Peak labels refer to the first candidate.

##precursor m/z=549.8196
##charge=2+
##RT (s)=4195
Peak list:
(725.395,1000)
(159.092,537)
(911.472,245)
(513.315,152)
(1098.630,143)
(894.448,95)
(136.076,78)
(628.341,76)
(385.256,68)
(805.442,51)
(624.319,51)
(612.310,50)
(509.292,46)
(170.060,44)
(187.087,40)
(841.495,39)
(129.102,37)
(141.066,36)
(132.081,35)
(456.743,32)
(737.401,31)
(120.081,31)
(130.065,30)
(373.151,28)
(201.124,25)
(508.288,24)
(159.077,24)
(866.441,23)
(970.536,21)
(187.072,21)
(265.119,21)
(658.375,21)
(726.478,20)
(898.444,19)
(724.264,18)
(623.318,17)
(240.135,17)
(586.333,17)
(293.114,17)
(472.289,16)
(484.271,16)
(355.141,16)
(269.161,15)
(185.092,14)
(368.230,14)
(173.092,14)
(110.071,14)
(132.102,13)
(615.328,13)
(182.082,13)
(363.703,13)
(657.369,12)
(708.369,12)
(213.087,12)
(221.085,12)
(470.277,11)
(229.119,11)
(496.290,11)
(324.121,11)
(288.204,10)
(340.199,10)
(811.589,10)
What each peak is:
ion	m/z
prec	1098.630
y7	841.495
F immonium	120.081
y8	970.536
b2-H2O	240.135
b8++	484.271
y2	269.161
H immonium	110.071
y1	132.102
y5	615.328
y3	340.199
Matches:
* KEIIFQAHI (90%)
Modifications: none; Intensity explained: 9%; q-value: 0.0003
Apparently also in the isolation window: GEWPDQPRI [z=2] - b2 187.072, y2 288.204, b3 373.151, y3 385.256, y4 513.315, y5 628.341, y6 725.395, y7 911.472

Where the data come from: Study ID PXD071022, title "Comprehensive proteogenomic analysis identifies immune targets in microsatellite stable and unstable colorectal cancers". Sample source (organism): Homo sapiens. Sample details: material: primary tumor tissue (large intestine); clinical group: mucinous adenocarcinoma; extract: HLA class I peptides (W6/32 immunoprecipitation). Proteolytic digestion was not part of the sample preparation. Acquired on Orbitrap Ascend.